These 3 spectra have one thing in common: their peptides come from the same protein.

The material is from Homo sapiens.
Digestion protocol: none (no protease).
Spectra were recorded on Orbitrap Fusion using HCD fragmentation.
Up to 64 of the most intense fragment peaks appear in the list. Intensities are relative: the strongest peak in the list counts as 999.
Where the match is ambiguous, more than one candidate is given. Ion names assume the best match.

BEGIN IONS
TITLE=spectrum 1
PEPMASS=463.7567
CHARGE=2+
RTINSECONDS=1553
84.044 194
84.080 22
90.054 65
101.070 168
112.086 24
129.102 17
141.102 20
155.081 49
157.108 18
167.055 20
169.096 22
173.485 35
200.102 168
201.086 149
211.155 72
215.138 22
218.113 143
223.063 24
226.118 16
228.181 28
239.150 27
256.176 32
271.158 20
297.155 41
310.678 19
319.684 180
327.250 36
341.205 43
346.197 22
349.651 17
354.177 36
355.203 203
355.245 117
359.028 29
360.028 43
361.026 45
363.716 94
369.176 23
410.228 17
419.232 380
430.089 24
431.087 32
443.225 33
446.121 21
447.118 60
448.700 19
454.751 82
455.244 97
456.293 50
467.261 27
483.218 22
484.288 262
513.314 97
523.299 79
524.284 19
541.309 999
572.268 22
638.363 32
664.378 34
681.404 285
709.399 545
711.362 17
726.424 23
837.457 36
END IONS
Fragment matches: 90.054 -> y(1), 218.113 -> y(2), 443.225 -> y(5), 572.268 -> y(6), 256.176 -> b(2), 355.245 -> b(3), 484.288 -> b(4), 541.309 -> b(5), 271.158 -> b(5)++, 638.363 -> b(6), 319.684 -> b(6)++, 709.399 -> b(7), 355.203 -> b(7)++, 837.457 -> b(8), 419.232 -> b(8)++, 200.102 -> y(2)-H2O, 201.086 -> y(2)-NH3, 369.176 -> y(4)-NH3, 239.150 -> b(2)-NH3, 467.261 -> b(4)-NH3, 523.299 -> b(5)-H2O, 524.284 -> b(5)-NH3, 310.678 -> b(6)-H2O++, 346.197 -> b(7)-H2O++, 410.228 -> b(8)-H2O++, 228.181 -> a(2), 327.250 -> a(3), 456.293 -> a(4), 513.314 -> a(5), 681.404 -> a(7), 454.751 -> precursor-H2O++, 455.244 -> precursor-NH3++, 141.102 -> internal PA-CO, 155.081 -> internal GP, 169.096 -> internal PA, 226.118 -> internal GPA, 297.155 -> internal PAQ, 354.177 -> internal GPAQ, 84.044 -> immonium E-H2O, 101.070 -> immonium Q, 112.086 -> immonium R-NH3
Call: RVVEGPAQA
Probability: 0.99
Other contenders: none found

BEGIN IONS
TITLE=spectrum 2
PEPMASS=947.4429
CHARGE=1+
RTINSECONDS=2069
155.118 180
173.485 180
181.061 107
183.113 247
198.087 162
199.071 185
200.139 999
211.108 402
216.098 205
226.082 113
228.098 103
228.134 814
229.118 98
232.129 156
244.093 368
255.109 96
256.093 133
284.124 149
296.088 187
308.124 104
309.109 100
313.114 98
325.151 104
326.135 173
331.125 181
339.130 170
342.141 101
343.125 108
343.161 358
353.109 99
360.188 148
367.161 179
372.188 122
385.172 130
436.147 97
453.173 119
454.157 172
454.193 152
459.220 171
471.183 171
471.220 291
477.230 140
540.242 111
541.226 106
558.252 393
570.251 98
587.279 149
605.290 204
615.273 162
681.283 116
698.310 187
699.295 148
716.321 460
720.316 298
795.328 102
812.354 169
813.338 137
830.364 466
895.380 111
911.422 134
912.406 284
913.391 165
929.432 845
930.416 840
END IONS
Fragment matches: 232.129 -> y(2), 477.230 -> y(5), 605.290 -> y(6), 720.316 -> y(7), 228.134 -> b(2), 343.161 -> b(3), 471.220 -> b(4), 558.252 -> b(5), 615.273 -> b(6), 716.321 -> b(7), 830.364 -> b(8), 372.188 -> y(4)-H2O, 459.220 -> y(5)-H2O, 587.279 -> y(6)-H2O, 454.193 -> b(4)-NH3, 540.242 -> b(5)-H2O, 541.226 -> b(5)-NH3, 698.310 -> b(7)-H2O, 699.295 -> b(7)-NH3, 812.354 -> b(8)-H2O, 813.338 -> b(8)-NH3, 200.139 -> a(2), 929.432 -> precursor-H2O, 930.416 -> precursor-NH3, 198.087 -> internal QS-H2O, 216.098 -> internal QS, 229.118 -> internal LD, 244.093 -> internal DQ, 313.114 -> internal DQS-H2O, 331.125 -> internal DQS
Call: NLDQSGTNV
Probability: 0.99
Other contenders: none found

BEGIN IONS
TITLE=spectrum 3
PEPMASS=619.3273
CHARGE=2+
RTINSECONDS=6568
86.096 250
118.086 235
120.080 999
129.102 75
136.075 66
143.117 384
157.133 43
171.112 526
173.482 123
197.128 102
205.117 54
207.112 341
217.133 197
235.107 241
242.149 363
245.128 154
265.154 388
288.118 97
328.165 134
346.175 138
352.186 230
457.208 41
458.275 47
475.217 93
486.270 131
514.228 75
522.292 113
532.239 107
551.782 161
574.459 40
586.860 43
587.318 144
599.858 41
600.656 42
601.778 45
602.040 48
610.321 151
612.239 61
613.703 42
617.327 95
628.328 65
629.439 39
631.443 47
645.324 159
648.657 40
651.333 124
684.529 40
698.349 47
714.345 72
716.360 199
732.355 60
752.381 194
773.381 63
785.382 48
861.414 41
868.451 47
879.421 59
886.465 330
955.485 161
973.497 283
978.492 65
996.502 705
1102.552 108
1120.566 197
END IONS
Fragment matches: 118.086 -> y(1), 265.154 -> y(2), 352.186 -> y(3), 522.292 -> y(5), 651.333 -> y(6), 752.381 -> y(7), 996.502 -> y(9), 171.112 -> b(2), 242.149 -> b(3), 486.270 -> b(5), 587.318 -> b(6), 716.360 -> b(7), 773.381 -> b(8), 886.465 -> b(9), 973.497 -> b(10), 1120.566 -> b(11), 978.492 -> y(9)-H2O, 698.349 -> b(7)-H2O, 868.451 -> b(9)-H2O, 955.485 -> b(10)-H2O, 1102.552 -> b(11)-H2O, 143.117 -> a(2), 458.275 -> a(5), 610.321 -> precursor-H2O++, 207.112 -> internal SF-CO, 217.133 -> internal PF-CO, 235.107 -> internal SF, 245.128 -> internal PF, 288.118 -> internal TEG, 328.165 -> internal PFT-H2O, 346.175 -> internal PFT, 475.217 -> internal PFTE, 532.239 -> internal PFTEG, 645.324 -> internal PFTEGI, 86.096 -> immonium L/I, 120.080 -> immonium F
Call: GLAPFTEGISFV
Probability: 0.99
Other contenders: none found

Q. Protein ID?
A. Apolipoprotein L2 (APOL2, Q9BQE5).

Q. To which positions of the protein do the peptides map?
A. GLAPFTEGISFV (136-147), NLDQSGTNV (183-191), RVVEGPAQA (259-267).

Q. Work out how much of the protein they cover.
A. Coverage = 30/337 residues = 9%.